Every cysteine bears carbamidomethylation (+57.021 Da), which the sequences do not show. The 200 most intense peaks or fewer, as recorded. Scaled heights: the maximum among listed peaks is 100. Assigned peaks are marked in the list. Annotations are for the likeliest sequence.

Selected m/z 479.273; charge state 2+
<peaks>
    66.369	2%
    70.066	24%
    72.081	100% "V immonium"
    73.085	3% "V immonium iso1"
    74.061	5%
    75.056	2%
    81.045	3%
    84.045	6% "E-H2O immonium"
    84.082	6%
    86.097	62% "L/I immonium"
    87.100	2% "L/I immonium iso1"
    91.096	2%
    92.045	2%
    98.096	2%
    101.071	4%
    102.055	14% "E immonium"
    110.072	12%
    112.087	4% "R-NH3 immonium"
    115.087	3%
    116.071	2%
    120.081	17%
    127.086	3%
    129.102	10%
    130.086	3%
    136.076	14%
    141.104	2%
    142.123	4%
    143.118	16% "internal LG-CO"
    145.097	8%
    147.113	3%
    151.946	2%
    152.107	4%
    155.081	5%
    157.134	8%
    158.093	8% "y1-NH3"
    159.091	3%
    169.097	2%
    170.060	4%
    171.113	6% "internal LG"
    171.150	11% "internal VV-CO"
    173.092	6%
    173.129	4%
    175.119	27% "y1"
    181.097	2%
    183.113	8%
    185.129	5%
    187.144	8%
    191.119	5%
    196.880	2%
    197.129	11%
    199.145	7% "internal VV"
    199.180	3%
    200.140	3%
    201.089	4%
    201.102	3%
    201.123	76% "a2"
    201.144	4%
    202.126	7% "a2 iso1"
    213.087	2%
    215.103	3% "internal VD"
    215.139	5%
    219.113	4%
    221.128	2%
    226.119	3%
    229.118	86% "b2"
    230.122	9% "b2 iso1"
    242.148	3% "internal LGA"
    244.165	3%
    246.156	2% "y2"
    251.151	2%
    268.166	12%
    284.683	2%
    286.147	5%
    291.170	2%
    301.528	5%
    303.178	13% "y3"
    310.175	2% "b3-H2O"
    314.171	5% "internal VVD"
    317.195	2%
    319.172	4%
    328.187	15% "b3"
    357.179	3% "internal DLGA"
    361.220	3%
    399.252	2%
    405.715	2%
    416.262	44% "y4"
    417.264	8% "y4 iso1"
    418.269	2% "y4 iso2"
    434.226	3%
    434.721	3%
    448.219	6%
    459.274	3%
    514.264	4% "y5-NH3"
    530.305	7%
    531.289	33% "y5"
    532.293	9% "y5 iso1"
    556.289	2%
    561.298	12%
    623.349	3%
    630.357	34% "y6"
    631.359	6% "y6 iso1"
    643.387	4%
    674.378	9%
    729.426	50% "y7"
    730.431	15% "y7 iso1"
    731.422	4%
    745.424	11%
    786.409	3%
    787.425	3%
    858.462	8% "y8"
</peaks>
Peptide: VEVVDLGAR
Chance of being right: 0.99
Alternative assignments: none found
Mods: none
Calculated mass: 956.5291 Da
Explained intensity: 66%
Bonds covered: 8 of 8
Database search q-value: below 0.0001
Taxon: Streptomyces peucetius
Neutral mass: 956.531 Da

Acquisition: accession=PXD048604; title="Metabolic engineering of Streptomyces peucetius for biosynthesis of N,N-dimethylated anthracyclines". The material is from Streptomyces peucetius subsp. caesius. Protease: trypsin. Acquisition details: instrument Q Exactive HF, fragmentation HCD.